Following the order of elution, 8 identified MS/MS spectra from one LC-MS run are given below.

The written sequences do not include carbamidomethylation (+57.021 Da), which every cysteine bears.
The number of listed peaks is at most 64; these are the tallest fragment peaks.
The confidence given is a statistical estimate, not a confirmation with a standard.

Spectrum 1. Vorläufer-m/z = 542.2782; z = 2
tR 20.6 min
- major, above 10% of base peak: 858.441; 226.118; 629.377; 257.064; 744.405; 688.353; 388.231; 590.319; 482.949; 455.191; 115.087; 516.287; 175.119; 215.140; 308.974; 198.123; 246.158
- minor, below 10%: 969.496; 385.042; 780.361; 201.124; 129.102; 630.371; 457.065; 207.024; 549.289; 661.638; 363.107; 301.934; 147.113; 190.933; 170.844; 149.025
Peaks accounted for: y1 = 175.119, y2 = 246.158, y4 = 388.231, y5 = 516.287, y6 = 629.377, y7 = 744.405, y8 = 858.441, b2 = 226.118, b4 = 455.191, a2 = 198.123
ID: PQNDLQAAAR
How sure: strong
Precursor error: -4.6 ppm | Measured neutral mass: 1082.542 Da

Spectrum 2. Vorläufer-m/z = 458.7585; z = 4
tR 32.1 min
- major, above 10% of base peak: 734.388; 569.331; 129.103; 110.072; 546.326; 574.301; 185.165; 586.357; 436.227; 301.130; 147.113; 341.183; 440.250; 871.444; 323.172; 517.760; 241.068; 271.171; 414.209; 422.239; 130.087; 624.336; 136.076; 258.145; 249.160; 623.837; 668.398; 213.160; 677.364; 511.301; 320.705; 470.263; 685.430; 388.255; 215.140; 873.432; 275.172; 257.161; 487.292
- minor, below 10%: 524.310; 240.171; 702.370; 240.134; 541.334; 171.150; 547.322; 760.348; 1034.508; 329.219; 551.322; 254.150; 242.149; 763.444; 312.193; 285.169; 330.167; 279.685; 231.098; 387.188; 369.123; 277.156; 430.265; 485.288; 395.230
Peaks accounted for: y1 = 147.113, y2 = 275.172, y3 = 388.255, y5 = 546.326, y6 = 677.364, y7 = 734.388, y8 = 871.444, y8++ = 436.227, y9 = 1034.508, y9++ = 517.760, y10++ = 574.301, y11++ = 623.837, b2++ = 129.103, b4 = 487.292, b5 = 586.357, b6 = 685.430, y1-NH3 = 130.087, y2-H2O = 257.161, y2-NH3 = 258.145, b2-NH3 = 240.171, b4-NH3 = 470.263, b5-NH3 = 569.331, b5-NH3++ = 285.169, b6-NH3 = 668.398, int VI-CO = 185.165, int VI = 213.160, int TE = 231.098, int LQ = 242.149, int IY-CO = 249.160, int IY = 277.156, int YH = 301.130, int TEV = 330.167, immonium H = 110.072, immonium Y = 136.076, y11++ iso1 = 624.336
ID: KKTEVVIYHGMSALQK
How sure: very strong
Precursor error: +1.3 ppm | Measured neutral mass: 1831.005 Da

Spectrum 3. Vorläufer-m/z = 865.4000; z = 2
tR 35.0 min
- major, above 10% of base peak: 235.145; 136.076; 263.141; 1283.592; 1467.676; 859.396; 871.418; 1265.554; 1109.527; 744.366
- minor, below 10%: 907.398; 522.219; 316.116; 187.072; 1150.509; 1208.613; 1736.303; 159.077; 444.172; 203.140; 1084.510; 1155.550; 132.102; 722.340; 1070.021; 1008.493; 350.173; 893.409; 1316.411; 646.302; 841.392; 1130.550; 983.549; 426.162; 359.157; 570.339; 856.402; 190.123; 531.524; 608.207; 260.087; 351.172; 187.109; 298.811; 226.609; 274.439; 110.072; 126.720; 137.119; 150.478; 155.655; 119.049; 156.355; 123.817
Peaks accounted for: y1 = 132.102, y2 = 203.140, y7 = 646.302, y9 = 871.418, y11 = 1109.527, y15 = 1467.676, b2 = 263.141, b3 = 350.173, b5 = 522.219, b7 = 722.340, b8 = 859.396, b10 = 1084.510, b11 = 1155.550, b13 = 1283.592, b8-H2O = 841.392, a2 = 235.145, precursor-H2O++ = 856.402, int DA-CO = 159.077, int DA = 187.072, int VS = 187.109, int SGD = 260.087, int AED = 316.116, int VSGD = 359.157, immonium H = 110.072, immonium Y = 136.076
ID: YVSGDVTHPQAGAEDAL
How sure: strong
Precursor error: -5.8 ppm | Measured neutral mass: 1728.785 Da

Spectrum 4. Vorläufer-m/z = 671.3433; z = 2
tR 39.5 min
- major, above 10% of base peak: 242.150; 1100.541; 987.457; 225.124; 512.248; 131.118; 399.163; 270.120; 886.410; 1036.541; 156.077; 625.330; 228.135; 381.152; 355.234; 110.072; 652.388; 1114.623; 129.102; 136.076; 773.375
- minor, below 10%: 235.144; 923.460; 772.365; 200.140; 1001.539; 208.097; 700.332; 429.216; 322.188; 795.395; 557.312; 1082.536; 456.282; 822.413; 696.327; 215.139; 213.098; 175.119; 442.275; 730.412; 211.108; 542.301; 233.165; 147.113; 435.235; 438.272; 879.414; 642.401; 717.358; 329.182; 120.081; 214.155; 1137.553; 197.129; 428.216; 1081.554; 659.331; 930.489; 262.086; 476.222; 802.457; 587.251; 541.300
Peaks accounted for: y1 = 156.077, y2 = 213.098, y3 = 270.120, y4 = 399.163, y5 = 512.248, y6 = 625.330, y7 = 772.365, y8 = 886.410, y9 = 987.457, y10 = 1100.541, b2 = 242.150, b3 = 355.234, b4 = 456.282, b6 = 717.358, y4-H2O = 381.152, y8-CH4SO = 822.413, y9-CH4SO = 923.460, y10-CH4SO = 1036.541, y10-H2O = 1082.536, b2-NH3 = 225.124, b4-H2O = 438.272, b6-NH3 = 700.332, a2 = 214.155, int LT-H2O = 197.129, int LT = 215.139, int NM(ox) = 262.086, int LTN = 329.182, int LTNM(ox) = 476.222, immonium H = 110.072
ID: LQLTNM(ox)IIEGGH
How sure: very strong
Precursor error: -2.8 ppm | Measured neutral mass: 1340.672 Da

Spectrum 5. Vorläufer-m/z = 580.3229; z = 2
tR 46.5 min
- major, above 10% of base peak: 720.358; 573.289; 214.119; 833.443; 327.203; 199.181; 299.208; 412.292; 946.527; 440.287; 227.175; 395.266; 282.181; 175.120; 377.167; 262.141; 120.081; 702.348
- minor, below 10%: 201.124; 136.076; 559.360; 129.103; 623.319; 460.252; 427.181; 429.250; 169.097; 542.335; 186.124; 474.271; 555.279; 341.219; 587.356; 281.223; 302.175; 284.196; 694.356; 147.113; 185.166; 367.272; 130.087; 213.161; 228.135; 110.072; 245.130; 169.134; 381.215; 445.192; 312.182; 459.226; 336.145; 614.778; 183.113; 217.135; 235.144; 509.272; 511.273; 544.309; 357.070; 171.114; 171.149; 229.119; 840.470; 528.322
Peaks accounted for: y1 = 147.113, y2 = 262.141, y3 = 377.167, y5 = 573.289, y6 = 720.358, y7 = 833.443, y8 = 946.527, b3 = 214.119, b4 = 327.203, b5 = 440.287, b6 = 587.356, y1-H2O = 129.103, y1-NH3 = 130.087, y5-H2O = 555.279, y6-H2O = 702.348, a3 = 186.124, a4 = 299.208, a5 = 412.292, a6 = 559.360, int VL-CO = 185.166, int LL-CO = 199.181, int VL = 213.161, int FP-CO = 217.135, int LL = 227.175, int FP = 245.130, int PVDD = 427.181, int FPVD = 459.226, immonium F = 120.081
ID: GGVLLFPVDDK
How sure: very strong
Precursor error: +2.4 ppm | Measured neutral mass: 1158.631 Da

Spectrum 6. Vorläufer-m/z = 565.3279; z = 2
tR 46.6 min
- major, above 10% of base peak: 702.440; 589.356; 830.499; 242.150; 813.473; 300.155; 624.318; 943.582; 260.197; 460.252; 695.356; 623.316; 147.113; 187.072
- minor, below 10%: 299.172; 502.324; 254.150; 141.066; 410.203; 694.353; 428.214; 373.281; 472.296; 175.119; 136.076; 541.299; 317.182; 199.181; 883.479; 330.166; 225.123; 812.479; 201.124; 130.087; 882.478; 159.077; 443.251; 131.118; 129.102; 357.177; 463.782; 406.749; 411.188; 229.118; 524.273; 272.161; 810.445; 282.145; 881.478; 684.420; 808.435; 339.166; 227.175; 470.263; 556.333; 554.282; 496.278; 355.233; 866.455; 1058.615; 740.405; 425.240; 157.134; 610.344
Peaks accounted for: y1 = 147.113, y2 = 260.197, y3 = 373.281, y4 = 502.324, y5 = 589.356, y6 = 702.440, y7 = 830.499, y8 = 943.582, y8++ = 472.296, y9 = 1058.615, b2 = 187.072, b3 = 300.155, b4 = 428.214, b5 = 541.299, y1-H2O = 129.102, y1-NH3 = 130.087, y7-NH3 = 813.473, y7-H2O++ = 406.749, y8-NH3++ = 463.782, b3-H2O = 282.145, b4-H2O = 410.203, b4-NH3 = 411.188, b5-NH3 = 524.273, a2 = 159.077, a3 = 272.161, int IL-CO = 199.181, int LS = 201.124, int IL = 227.175, int DL = 229.118, int LQ = 242.150, int LSE = 330.166, int LQL = 355.233, int DLQ = 357.177, int LSEI = 443.251, int DLQL = 470.263
ID: ADLQLSEILK
How sure: very strong
Precursor error: +2.0 ppm | Measured neutral mass: 1128.641 Da

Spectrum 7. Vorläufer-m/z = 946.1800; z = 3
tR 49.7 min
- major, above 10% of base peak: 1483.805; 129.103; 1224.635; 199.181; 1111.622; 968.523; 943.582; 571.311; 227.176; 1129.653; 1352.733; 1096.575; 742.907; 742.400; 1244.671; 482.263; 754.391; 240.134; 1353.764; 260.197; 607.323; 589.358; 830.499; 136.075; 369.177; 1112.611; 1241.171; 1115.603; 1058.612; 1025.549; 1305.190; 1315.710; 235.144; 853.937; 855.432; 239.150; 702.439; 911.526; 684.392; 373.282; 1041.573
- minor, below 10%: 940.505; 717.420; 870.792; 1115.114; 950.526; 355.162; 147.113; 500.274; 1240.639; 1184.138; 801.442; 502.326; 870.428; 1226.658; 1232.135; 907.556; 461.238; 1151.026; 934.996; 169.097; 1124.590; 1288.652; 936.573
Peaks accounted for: y1 = 147.113, y2 = 260.197, y3 = 373.282, y4 = 502.326, y5 = 589.358, y6 = 702.439, y7 = 830.499, y8 = 943.582, y9 = 1058.612, y10 = 1129.653, y11 = 1244.671, y12 = 1315.710, y14 = 1483.805, y14++ = 742.400, y20++ = 1041.573, y21++ = 1115.114, y25++ = 1305.190, b2 = 227.176, b6 = 607.323, b7 = 754.391, b8 = 855.432, b9 = 968.523, b10 = 1025.549, b11 = 1096.575, b12 = 1224.635, b13 = 1352.733, b17++ = 853.937, b24++ = 1232.135, b25++ = 1288.652, y1-H2O = 129.103, y10-H2O = 1111.622, y10-NH3 = 1112.611, y11-H2O = 1226.658, b9-H2O = 950.526, a2 = 199.181, int PA = 169.097, int PAA = 240.134, int PAAD = 355.162, y14++ iso1 = 742.907
ID: IIEGGHFTLGAQKPAADADLQLSEILK with an M+1 precursor
How sure: strong
Measured neutral mass: 2835.518 Da (M+1 peak)

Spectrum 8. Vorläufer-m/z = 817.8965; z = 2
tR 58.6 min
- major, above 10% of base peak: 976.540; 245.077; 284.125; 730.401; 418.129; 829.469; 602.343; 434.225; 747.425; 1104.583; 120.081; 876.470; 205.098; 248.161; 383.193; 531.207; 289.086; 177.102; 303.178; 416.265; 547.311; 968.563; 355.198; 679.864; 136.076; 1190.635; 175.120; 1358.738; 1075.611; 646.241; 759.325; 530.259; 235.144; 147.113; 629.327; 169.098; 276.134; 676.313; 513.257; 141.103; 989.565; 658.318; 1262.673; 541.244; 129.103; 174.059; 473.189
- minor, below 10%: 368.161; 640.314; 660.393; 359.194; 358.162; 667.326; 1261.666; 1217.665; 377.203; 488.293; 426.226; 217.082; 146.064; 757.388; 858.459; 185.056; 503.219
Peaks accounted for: y1 = 147.113, y2 = 248.161, y3 = 377.203, y4 = 434.225, y5 = 547.311, y6 = 660.393, y7 = 747.425, y8 = 876.470, y10 = 1104.583, y11 = 1217.665, b1 = 174.059, b2 = 289.086, b3 = 418.129, b4 = 531.207, b5 = 646.241, b6 = 759.325, y1-H2O = 129.103, y3-H2O = 359.194, y7-NH3 = 730.401, y8-H2O = 858.459, a1 = 146.064, a4 = 503.219, int DEI = 358.162, int DEID = 473.189
ID: (ac)-MDEIDLESILGETK
How sure: very strong
Precursor error: +1.7 ppm | Measured neutral mass: 1633.778 Da

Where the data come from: Biological source: Homo sapiens. Fragmented by HCD.